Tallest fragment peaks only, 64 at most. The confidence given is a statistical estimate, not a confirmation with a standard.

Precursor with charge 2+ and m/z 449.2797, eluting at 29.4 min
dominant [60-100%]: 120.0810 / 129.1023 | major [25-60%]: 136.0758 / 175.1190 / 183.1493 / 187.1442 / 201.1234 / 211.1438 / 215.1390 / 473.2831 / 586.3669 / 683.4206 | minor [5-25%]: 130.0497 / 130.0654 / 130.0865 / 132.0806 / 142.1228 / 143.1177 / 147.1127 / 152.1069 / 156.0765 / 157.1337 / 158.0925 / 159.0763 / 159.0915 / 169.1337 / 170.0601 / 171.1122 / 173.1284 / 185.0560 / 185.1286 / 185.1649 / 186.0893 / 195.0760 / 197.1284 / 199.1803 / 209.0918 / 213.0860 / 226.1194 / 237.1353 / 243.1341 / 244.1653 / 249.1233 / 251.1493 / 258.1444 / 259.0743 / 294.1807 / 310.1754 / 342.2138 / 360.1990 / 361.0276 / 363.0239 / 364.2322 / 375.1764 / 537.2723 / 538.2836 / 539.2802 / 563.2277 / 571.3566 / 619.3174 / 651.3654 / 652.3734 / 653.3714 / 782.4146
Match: LTPLLGQR
How sure: secure, 99%
Elemental formula: C40H72N12O11
Precursor mass error: +0.6 ppm
Matched intensity: 29%
Bonds covered: 5 of 7
Organism: Mus musculus
Precursor neutral mass: 896.545 Da
Cleavage: one end was not made by the enzyme
Residues whose order the peaks leave open: L1-T2, G6-Q7
Fragment assignments: y1 +R 175.12; y3 +GQ 360.20; y4 +L 473.28; y5 +L 586.37; y6 +P 683.42; y6++ 342.21; b2 +LT 215.14; y1-NH3 158.09; b2-H2O 197.13; b3-H2O 294.18; a2 187.14

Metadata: Sample: Mus musculus. Recorded for this sample: material: kidney mitochondrial membranes; genotype: Ndufs4 knockout (-/-); health: Leigh syndrome model; time: age 4-5 weeks. The peptides come from proteins digested with trypsin. Run on Q Exactive HF, fragmented with HCD.